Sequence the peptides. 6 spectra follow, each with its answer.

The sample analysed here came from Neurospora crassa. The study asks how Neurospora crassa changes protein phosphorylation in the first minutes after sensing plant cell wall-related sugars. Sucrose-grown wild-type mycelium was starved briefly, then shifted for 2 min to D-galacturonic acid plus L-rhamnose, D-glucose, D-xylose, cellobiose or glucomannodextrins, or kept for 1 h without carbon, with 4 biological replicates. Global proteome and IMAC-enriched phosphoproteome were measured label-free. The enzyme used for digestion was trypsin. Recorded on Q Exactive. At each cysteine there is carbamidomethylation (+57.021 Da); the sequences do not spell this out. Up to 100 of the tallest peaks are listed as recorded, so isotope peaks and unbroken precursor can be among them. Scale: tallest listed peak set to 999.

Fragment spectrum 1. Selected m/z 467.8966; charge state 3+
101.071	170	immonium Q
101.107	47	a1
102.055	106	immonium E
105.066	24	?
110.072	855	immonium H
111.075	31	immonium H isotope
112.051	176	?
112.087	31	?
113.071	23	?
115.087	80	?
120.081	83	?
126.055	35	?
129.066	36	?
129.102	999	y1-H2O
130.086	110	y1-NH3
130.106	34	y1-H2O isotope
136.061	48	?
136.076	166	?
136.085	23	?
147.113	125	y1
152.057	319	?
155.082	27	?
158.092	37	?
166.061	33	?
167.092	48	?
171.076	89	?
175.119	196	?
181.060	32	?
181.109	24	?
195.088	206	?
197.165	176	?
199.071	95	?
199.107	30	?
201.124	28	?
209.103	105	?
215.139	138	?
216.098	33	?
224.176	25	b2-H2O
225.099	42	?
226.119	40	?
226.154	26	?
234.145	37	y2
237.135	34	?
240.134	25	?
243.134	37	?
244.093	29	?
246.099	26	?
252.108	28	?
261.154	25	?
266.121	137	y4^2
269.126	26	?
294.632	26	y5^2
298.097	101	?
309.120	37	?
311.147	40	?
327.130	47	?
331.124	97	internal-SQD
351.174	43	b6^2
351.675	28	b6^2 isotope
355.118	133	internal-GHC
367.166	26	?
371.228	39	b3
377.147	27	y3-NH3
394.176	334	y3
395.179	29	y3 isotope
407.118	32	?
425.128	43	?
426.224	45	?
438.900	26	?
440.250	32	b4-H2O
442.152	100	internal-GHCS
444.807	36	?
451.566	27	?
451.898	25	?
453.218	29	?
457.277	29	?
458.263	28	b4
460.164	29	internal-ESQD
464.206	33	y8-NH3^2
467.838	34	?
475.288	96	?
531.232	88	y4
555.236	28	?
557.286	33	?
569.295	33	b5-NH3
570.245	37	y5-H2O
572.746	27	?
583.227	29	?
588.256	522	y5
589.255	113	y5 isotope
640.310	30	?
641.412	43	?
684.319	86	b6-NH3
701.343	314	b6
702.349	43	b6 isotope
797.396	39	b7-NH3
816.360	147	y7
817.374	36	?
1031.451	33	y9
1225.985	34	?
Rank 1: KIESQDLGHCSK 99%
Precursor error: -2.7 ppm; Backbone bonds with an ion: 9 of 11; Observed mass: 1400.668 Da; Order not fixed by the main ion series: K1-E3

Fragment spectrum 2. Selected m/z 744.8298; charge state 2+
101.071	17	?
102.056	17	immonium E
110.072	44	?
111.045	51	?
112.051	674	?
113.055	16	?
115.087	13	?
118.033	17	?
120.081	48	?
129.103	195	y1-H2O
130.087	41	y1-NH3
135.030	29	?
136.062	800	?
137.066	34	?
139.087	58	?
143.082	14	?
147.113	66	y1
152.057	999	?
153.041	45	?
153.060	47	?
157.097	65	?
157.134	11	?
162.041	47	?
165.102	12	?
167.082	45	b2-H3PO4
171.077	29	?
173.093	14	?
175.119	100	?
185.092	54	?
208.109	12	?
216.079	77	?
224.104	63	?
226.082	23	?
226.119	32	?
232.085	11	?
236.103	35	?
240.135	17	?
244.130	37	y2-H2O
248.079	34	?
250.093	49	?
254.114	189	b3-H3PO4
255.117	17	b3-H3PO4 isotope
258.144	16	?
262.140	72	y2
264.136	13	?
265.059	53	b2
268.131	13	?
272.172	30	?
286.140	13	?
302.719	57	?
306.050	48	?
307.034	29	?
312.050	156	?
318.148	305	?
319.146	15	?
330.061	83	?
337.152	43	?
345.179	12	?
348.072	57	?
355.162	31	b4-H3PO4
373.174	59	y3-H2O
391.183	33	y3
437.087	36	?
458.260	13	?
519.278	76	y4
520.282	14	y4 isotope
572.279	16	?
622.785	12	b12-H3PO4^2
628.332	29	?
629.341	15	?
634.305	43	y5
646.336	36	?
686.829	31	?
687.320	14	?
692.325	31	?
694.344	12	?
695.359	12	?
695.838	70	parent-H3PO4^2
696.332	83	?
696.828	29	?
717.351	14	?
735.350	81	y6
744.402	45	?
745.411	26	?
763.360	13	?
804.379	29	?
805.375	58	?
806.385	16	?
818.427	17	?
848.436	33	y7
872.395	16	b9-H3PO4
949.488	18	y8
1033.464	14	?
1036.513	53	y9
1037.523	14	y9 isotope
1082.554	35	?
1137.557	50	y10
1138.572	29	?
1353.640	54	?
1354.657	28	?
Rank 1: S[+79.9663]PSTSTITDKEDK 95%
Precursor error: +3.9 ppm; Backbone bonds with an ion: 11 of 12; Observed mass: 1487.645 Da; Order not fixed by the main ion series: S1-P2

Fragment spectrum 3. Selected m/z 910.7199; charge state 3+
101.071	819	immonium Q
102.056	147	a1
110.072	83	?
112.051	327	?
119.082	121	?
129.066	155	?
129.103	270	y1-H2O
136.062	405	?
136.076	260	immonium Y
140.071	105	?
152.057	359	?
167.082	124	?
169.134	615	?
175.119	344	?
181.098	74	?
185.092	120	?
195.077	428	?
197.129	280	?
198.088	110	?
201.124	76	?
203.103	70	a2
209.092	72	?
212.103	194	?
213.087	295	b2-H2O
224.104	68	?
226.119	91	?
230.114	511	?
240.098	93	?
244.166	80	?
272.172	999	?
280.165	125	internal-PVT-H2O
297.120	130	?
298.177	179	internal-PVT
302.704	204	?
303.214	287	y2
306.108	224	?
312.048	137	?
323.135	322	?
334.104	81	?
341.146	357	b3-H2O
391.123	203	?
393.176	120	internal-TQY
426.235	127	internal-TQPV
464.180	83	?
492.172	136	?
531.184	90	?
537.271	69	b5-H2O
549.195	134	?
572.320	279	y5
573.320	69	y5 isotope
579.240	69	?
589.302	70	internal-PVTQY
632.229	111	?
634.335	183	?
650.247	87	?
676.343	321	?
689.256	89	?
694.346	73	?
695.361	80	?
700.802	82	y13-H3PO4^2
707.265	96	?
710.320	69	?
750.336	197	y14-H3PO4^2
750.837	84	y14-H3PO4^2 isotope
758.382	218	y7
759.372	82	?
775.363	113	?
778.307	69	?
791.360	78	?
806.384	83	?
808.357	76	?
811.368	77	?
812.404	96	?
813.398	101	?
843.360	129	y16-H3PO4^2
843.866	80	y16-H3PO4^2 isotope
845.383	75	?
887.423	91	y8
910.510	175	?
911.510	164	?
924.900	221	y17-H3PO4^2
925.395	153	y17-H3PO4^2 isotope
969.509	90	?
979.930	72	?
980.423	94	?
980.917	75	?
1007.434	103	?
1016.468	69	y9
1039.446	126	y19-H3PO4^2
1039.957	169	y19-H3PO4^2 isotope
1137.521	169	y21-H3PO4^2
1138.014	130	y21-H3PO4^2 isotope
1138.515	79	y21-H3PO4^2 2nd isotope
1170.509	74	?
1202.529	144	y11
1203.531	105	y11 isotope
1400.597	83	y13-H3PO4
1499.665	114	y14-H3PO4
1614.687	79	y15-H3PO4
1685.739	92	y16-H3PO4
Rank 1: ETQPVTQYADVS[+79.9663]EGEEEGEGPDRK 99%
Precursor error: +1.4 ppm; Backbone bonds with an ion: 6 of 23; Observed mass: 2729.138 Da; Order not fixed by the main ion series: E1-E13, G14-E15, G18-E19, G20-D22, R23-K24

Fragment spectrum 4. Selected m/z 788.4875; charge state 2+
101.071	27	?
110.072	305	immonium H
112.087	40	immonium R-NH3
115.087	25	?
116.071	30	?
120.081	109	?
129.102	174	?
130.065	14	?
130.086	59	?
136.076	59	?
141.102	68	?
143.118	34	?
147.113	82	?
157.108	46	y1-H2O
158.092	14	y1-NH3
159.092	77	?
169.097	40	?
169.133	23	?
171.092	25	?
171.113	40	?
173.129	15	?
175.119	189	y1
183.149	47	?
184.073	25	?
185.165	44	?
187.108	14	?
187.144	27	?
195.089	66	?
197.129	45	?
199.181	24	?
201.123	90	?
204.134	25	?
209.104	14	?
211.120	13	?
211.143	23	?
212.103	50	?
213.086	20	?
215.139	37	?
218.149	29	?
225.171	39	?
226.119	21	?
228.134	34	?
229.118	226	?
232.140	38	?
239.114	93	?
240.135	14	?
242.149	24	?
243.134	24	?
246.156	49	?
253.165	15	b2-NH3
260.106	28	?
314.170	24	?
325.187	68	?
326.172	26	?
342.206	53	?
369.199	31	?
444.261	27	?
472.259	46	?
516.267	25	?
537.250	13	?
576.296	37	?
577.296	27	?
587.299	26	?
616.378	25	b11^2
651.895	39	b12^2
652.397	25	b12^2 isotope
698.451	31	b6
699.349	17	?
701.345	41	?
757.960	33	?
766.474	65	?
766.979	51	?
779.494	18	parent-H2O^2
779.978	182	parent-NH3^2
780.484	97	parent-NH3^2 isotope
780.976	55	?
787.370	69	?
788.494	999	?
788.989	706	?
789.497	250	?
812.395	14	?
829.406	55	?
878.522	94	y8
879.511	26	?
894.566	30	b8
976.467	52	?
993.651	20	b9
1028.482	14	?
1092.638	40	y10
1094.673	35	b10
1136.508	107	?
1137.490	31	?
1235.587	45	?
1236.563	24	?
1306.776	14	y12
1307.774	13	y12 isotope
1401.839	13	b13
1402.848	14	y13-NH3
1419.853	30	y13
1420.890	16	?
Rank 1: RITLTLPVVTHAVR 99%
Precursor error: -1.0 ppm; Backbone bonds with an ion: 10 of 13; Observed mass: 1574.960 Da; Order not fixed by the main ion series: T3-L4, T5-L6, P7-V8

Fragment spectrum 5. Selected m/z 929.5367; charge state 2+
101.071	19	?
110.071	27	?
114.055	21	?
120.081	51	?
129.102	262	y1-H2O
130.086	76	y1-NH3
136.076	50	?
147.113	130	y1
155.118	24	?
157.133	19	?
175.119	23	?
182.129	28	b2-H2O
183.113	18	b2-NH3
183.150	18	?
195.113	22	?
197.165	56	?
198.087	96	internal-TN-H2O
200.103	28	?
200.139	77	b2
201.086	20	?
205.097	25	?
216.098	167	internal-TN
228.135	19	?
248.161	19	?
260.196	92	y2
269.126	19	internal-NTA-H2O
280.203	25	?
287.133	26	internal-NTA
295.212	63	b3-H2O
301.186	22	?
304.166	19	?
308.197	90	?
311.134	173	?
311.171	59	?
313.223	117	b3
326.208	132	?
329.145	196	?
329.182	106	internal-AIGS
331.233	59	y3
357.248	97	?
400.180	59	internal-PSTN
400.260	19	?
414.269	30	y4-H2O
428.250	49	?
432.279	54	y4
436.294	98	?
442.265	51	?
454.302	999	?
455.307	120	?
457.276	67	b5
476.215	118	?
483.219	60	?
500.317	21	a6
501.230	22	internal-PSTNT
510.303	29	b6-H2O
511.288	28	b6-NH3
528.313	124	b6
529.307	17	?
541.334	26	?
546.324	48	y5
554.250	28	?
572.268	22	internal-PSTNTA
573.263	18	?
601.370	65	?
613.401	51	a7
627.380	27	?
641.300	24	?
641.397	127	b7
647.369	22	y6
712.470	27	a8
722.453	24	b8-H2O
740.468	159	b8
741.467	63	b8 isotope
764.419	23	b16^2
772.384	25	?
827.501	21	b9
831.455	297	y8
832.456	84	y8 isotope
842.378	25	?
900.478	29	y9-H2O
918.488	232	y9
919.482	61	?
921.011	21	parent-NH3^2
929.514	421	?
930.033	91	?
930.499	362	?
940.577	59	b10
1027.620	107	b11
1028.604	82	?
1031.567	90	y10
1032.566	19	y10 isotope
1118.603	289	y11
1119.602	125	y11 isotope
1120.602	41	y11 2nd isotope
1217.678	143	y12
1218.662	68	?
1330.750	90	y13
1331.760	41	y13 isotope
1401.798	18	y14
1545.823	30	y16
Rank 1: KAIGSALVSLSPSTNTAIK 99%
Precursor error: +0.9 ppm; Backbone bonds with an ion: 15 of 18; Observed mass: 1857.059 Da; Order not fixed by the main ion series: K1-A2, G4-S5, P12-S13

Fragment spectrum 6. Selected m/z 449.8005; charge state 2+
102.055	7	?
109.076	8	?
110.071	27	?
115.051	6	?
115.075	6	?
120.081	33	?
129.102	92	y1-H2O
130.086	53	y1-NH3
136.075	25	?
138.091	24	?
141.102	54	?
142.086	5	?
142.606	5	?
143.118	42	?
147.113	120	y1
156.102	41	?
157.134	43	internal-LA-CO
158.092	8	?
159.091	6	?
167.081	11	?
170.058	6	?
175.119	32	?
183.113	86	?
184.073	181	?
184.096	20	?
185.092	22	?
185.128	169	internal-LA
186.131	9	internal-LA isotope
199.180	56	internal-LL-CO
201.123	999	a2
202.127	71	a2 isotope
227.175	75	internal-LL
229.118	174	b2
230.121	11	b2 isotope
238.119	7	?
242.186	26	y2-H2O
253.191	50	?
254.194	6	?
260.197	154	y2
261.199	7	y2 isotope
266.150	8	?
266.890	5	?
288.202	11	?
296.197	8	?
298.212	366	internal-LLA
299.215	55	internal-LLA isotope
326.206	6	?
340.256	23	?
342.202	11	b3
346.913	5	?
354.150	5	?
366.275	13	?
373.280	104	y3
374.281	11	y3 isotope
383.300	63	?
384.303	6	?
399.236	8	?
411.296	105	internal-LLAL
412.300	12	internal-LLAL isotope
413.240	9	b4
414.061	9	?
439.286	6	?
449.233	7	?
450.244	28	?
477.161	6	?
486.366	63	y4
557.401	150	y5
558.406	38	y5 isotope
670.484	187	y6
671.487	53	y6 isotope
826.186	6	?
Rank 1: DLLALLLK 99%
Precursor error: -3.8 ppm; Backbone bonds with an ion: 6 of 7; Observed mass: 897.586 Da; Order not fixed by the main ion series: D1-L2